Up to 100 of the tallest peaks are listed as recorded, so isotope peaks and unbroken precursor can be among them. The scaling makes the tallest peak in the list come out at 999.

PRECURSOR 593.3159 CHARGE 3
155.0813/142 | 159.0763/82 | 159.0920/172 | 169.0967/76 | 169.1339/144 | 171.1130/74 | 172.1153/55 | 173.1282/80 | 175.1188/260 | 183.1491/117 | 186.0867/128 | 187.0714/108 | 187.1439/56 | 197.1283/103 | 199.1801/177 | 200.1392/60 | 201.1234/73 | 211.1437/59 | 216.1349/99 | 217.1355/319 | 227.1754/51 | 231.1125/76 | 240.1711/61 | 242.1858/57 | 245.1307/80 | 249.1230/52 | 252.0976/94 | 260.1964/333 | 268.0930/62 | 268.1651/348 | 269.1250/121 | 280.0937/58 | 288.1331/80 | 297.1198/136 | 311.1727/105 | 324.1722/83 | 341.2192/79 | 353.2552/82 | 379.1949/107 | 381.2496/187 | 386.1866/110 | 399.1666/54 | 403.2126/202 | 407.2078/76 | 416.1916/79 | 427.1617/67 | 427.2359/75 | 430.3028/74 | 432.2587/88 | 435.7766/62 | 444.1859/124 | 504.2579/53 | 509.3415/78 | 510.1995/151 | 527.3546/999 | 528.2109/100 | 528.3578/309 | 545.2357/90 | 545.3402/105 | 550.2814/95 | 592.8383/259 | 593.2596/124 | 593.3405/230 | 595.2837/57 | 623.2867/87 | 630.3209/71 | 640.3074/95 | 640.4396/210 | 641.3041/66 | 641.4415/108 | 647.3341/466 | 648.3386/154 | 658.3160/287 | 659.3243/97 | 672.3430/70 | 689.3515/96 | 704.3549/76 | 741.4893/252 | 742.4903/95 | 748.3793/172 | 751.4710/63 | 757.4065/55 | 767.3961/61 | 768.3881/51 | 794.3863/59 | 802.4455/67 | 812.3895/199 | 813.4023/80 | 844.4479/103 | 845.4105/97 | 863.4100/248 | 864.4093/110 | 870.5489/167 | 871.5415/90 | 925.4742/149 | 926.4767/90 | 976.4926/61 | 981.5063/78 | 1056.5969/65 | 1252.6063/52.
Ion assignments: 175.1188 [y1 +R], 403.2126 [y3 +PM], 550.2814 [y4 +F], 647.3341 [y5 +P], 324.1722 [y5^2+], 748.3793 [y6 +T], 863.4100 [y7 +D], 976.4926 [y8 +L], 216.1349 [b2 +SK], 379.1949 [b3 +Y], 802.4455 [b7], 386.1866 [y3-NH3], 311.1727 [int(PVN)], 341.2192 [int(NLL)], 648.3386 [y5 13C], 864.4093 [y7 13C]
Candidates, best first:
  SKYPVNLLDTPFPMR [firm, 99%]
Molecular formula: C82H128N20O22S
Mass error: +1.5 ppm
Explained intensity: 19%
Protein match: Isoleucine--tRNA ligase (ileS, Q1LJB8)
Residues: 12-26
Residues the ladder does not order: S1-K2, P4-L7, P13-M14

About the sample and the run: Sample: Cupriavidus metallidurans CH34. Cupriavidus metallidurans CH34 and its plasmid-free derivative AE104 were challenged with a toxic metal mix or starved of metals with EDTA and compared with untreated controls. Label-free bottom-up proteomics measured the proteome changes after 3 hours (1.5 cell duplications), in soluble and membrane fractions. Sample conditions: medium: Tris-buffered mineral salt medium with sodium gluconate. Protease: trypsin. Spectra were acquired by HCD fragmentation; the instrument was Orbitrap Exploris 480.